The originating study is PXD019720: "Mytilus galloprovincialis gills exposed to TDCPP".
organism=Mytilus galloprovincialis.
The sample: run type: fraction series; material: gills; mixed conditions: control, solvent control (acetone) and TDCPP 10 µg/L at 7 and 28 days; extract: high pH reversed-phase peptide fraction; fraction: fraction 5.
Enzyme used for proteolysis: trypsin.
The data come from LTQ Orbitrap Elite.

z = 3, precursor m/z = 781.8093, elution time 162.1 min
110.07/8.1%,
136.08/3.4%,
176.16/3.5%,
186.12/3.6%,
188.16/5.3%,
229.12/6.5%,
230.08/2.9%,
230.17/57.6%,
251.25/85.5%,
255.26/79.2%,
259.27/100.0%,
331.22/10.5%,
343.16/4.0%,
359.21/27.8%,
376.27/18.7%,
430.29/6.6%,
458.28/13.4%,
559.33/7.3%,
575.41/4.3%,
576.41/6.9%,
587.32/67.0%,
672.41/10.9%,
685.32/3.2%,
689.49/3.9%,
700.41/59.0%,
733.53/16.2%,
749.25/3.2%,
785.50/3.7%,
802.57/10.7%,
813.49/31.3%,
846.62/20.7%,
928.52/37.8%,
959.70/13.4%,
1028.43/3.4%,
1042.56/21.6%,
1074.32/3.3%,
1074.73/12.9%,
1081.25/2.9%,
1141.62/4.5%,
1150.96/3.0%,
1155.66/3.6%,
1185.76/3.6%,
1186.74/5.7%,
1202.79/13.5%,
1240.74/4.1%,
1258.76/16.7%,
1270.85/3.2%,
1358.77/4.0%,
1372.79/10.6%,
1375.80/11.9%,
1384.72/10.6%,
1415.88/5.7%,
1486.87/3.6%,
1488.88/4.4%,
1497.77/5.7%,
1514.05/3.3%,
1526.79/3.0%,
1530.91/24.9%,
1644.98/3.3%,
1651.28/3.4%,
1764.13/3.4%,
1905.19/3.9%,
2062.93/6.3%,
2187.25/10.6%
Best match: (tmt)-EVEIIN(deam)NVQDLLK(tmt)K(tmt) (confidence 0.98)
Mods: a TMT 6/10/11-plex tag on the N-terminus, deamidation on N6, a TMT 6/10/11-plex tag on K13 and a TMT 6/10/11-plex tag on K14
Backbone bonds with an ion: 13 of 13
Taxon: Mytilus galloprovincialis
Precursor neutral mass: 2342.406 Da
Residues the ladder does not order: none
Peak identities: 376.27 (y1 +K(tmt)) | 733.53 (y2 +K(tmt)) | 846.62 (y3 +L) | 959.70 (y4 +L) | 1074.73 (y5 +D) | 1202.79 (y6 +Q) | 1415.88 (y8 +NV) | 1530.91 (y9 +N(deam)) | 359.21 (b1 +(tmt)-E) | 458.28 (b2 +V) | 587.32 (b3 +E) | 700.41 (b4 +I) | 813.49 (b5 +I) | 928.52 (b6 +N(deam)) | 1042.56 (b7 +N) | 1141.62 (b8 +V) | 1384.72 (b10 +QD) | 1185.76 (y6-NH3) | 331.22 (a1) | 430.29 (a2) | 559.33 (a3) | 672.41 (a4) | 785.50 (a5) | 229.12 (internal VE) | 230.08 (internal N(deam)N) | 343.16 (internal IN(deam)N) | 230.17 (cleaved tag)